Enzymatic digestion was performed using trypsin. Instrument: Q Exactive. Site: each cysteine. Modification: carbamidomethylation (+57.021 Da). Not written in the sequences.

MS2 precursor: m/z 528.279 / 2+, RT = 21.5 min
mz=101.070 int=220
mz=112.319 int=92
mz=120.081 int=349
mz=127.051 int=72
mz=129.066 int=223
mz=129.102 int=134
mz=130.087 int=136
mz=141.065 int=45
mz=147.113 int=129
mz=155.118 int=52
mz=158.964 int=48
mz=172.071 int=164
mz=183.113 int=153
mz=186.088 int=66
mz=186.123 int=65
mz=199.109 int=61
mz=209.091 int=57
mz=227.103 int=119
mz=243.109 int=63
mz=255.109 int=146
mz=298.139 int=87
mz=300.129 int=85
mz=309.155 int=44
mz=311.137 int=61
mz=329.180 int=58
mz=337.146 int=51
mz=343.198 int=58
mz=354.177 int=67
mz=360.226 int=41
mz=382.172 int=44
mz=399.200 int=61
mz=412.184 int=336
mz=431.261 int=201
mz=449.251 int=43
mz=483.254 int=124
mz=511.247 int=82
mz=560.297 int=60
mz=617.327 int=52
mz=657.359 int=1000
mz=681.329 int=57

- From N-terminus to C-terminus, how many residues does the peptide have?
  It has 11 residues.

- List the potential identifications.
  1. GAGNVPEANVK | near certain, 99%

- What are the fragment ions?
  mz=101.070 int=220 a2
mz=112.319 int=92 n/a
mz=120.081 int=349 n/a
mz=127.051 int=72 n/a
mz=129.066 int=223 b2
mz=129.102 int=134 y1-H2O
mz=130.087 int=136 y1-NH3
mz=141.065 int=45 n/a
mz=147.113 int=129 y1
mz=155.118 int=52 n/a
mz=158.964 int=48 n/a
mz=172.071 int=164 GN internal
mz=183.113 int=153 n/a
mz=186.088 int=66 b3
mz=186.123 int=65 n/a
mz=199.109 int=61 PE-CO internal
mz=209.091 int=57 PE-H2O internal
mz=227.103 int=119 PE internal
mz=243.109 int=63 AGN internal
mz=255.109 int=146 n/a
mz=298.139 int=87 PEA internal
mz=300.129 int=85 b4
mz=309.155 int=44 n/a
mz=311.137 int=61 n/a
mz=329.180 int=58 y6^2
mz=337.146 int=51 n/a
mz=343.198 int=58 y3-NH3
mz=354.177 int=67 n/a
mz=360.226 int=41 y3
mz=382.172 int=44 b5-NH3
mz=399.200 int=61 b5
mz=412.184 int=336 PEAN internal
mz=431.261 int=201 y4
mz=449.251 int=43 n/a
mz=483.254 int=124 n/a
mz=511.247 int=82 n/a
mz=560.297 int=60 y5
mz=617.327 int=52 n/a
mz=657.359 int=1000 y6
mz=681.329 int=57 n/a

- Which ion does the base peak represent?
  The peak at m/z 657.359 belongs to y6, i.e. the last 6 residues (PEANVK), charge 1+.